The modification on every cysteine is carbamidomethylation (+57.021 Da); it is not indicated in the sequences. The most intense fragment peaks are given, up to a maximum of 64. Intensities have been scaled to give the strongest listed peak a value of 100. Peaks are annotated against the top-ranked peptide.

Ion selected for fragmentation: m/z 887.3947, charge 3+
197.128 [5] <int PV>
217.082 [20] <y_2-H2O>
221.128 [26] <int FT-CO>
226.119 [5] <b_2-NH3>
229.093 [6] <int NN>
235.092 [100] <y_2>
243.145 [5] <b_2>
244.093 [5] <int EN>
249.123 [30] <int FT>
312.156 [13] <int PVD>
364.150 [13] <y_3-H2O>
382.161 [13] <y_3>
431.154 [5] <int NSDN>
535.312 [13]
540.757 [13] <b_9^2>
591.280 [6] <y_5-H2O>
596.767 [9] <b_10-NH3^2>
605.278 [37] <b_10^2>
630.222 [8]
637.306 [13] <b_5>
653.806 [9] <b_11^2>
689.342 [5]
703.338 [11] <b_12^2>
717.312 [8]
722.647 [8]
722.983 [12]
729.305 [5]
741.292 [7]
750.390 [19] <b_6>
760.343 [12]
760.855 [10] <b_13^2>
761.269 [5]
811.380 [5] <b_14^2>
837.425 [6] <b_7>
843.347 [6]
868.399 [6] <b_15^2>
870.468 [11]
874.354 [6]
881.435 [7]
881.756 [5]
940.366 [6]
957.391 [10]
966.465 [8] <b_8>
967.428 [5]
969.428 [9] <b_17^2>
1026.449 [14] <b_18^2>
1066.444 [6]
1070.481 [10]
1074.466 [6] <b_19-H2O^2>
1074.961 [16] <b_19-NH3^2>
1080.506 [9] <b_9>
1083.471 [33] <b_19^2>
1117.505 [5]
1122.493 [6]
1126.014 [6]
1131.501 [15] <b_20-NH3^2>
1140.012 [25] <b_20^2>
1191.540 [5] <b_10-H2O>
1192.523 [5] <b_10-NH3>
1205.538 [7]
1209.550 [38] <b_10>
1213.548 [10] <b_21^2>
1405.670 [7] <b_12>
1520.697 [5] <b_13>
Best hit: NKEQHLSENEPVDTNSDNNLFTD
Conf.: near certain
Other candidates: n/a
Mods: none | Mass error: -0.4 ppm | Bonds covered: 17 of 22 | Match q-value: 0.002 | Protein: Nibrin (NBN, O60934) | Taxon: Homo sapiens | Measured neutral mass: 2659.162 Da | Peptide ends: one end was not made by the enzyme

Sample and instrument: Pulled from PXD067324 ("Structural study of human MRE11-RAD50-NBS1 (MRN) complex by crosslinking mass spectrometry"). Sample: Homo sapiens. Sample details: material: purified recombinant MRN complex with ATM and DNA; strain: Expi293F (expression host); treatment: BS3 crosslinking with 80 bp dsDNA, ATP and ATM; extract: in-gel trypsin digest. Protease: trypsin. Acquisition was done on Orbitrap Exploris 480. The software merged each recognised isotope cluster into one peak at charge 1.